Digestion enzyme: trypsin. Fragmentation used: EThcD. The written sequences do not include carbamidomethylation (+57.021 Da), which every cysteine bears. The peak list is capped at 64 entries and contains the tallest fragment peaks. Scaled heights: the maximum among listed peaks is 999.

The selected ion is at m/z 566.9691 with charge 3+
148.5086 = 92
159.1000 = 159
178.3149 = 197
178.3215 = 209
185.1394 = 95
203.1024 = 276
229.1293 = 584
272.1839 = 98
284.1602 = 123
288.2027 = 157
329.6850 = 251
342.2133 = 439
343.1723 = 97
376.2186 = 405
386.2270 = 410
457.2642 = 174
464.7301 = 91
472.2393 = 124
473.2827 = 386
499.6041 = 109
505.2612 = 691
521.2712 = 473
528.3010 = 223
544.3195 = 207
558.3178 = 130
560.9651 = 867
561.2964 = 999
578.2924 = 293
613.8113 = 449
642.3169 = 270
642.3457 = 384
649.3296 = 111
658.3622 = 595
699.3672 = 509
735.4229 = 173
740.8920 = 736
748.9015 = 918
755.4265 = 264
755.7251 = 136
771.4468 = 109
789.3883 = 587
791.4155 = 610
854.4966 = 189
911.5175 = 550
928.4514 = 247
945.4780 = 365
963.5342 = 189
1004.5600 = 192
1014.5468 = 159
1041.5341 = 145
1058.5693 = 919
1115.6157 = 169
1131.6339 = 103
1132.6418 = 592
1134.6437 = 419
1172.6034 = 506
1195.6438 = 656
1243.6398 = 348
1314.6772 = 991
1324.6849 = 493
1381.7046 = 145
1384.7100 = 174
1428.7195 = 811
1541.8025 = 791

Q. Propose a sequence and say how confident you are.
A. TTVGEHFGVINAANLR
Est. probability: 0.99
Competing matches: none close

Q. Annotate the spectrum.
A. y2 = 288.2027, y4 = 473.2827, y5 = 544.3195, y6 = 658.3622, y6 2+ = 329.6850, y7 = 771.4468, y13 2+ = 699.3672, y14 2+ = 748.9015, y14 3+ = 499.6041, z1 = 159.1000, z2 = 272.1839, z3 = 386.2270, z4 = 457.2642, z5 = 528.3010, z6 = 642.3457, z7 = 755.4265, z8 = 854.4966, z9 = 911.5175, z11 = 1195.6438, z12 = 1324.6849, z13 = 1381.7046, z14 2+ = 740.8920, z15 2+ = 791.4155, b2 = 203.1024, b9 = 928.4514, b9 2+ = 464.7301, b10 = 1041.5341, b10 2+ = 521.2712, b11 2+ = 578.2924, b12 2+ = 613.8113, b13 2+ = 649.3296, c4 = 376.2186, c5 = 505.2612, c6 = 642.3169, c7 = 789.3883, c9 = 945.4780, c10 = 1058.5693, c11 = 1172.6034, c12 = 1243.6398, c13 = 1314.6772, c14 = 1428.7195, c15 = 1541.8025, b3-H2O = 284.1602, parent-H2O 3+ = 560.9651, parent-NH3 3+ = 561.2964